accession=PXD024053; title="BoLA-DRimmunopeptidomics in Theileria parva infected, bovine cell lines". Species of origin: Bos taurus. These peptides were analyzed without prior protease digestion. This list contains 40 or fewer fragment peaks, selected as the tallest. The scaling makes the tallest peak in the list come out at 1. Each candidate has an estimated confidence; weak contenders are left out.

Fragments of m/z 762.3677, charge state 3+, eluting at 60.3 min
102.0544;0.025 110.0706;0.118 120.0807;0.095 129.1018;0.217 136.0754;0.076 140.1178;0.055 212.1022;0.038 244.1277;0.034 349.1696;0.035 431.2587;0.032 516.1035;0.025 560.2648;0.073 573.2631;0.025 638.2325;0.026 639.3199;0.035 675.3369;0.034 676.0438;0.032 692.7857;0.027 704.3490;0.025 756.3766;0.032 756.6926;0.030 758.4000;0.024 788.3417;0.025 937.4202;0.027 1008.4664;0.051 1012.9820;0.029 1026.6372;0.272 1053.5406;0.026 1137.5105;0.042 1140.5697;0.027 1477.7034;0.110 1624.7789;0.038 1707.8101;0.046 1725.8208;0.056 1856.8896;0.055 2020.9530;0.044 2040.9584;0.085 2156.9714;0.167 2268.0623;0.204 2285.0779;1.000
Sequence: KDWSFYLLSHAEFTPNSKD
Probability: 0.99
Modifications: none; Formula: C106H149N25O32; Intensity explained: 62%
Fragment annotation: 102.0544 imm. E, 110.0706 imm. H, 120.0807 imm. F, 136.0754 imm. Y, 244.1277 b2, 349.1696 y3, 560.2648 y5, 573.2631 y10(2+), 639.3199 b10(2+), 756.6926 precursor-17(3+), 937.4202 y8, 1008.4664 y9, 1012.9820 y17-17(2+), 1053.5406 b8, 1140.5697 b9, 1477.7034 b12, 1624.7789 b13, 1707.8101 b14-18, 1725.8208 b14, 2156.9714 y18, 2285.0779 precursor